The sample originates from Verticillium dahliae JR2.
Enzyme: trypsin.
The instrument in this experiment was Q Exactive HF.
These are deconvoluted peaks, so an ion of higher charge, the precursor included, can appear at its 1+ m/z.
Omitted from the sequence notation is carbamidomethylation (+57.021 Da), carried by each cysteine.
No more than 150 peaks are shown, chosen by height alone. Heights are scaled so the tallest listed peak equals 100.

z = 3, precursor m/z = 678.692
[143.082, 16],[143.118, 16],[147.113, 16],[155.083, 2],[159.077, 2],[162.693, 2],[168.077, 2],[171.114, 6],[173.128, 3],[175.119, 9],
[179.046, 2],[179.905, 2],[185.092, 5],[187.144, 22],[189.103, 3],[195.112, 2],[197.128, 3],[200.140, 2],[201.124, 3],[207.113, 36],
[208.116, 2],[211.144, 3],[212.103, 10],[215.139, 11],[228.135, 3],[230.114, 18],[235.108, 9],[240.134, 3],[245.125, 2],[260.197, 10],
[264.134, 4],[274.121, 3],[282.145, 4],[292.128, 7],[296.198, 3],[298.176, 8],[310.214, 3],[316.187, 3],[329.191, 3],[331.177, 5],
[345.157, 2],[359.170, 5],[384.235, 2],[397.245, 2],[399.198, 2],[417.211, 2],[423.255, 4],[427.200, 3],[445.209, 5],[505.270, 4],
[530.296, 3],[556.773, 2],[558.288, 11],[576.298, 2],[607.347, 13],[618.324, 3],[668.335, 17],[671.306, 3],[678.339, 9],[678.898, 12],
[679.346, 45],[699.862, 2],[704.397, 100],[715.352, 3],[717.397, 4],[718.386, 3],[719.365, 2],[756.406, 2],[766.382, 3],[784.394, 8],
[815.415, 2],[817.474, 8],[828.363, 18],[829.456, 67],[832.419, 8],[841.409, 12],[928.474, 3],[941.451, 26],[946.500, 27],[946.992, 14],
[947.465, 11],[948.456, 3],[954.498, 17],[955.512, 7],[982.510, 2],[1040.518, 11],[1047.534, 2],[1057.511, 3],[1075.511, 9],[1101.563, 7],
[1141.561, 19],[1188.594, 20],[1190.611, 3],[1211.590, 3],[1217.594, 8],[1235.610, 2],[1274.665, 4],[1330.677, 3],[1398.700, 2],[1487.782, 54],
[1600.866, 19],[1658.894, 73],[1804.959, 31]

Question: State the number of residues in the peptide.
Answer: Residues: 20.

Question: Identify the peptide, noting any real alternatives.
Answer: AASFGIGRPSSGELPPSYIK
Match confidence: confident, 99%

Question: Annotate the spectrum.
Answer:
  704.397 y6
  829.456 y16(2+)
  1487.782 y14
  207.113 int SF-CO
  1804.959 y17
  946.500 y18(2+)
  1600.866 y15
  230.114 b3
  147.113 y1
  143.082 b2
  143.118 int GI-CO
  607.347 y5
  260.197 y2
  212.103 b3-H2O
  235.108 int SF
  1217.594 b13
  817.474 y7
  292.128 int SFG
  171.114 int GI
  185.092 int PS
  445.209 int PPSY
  359.170 b4-H2O
  1274.665 y12
  423.255 y3
  264.134 int PPS-H2O
  282.145 int PPS
  211.144 int LP
  274.121 int SFG-H2O
  228.135 int GIG
  1330.677 b14
  384.235 int GIGR
  208.116 int SF-CO iso1
  195.112 int PP
  159.077 int AS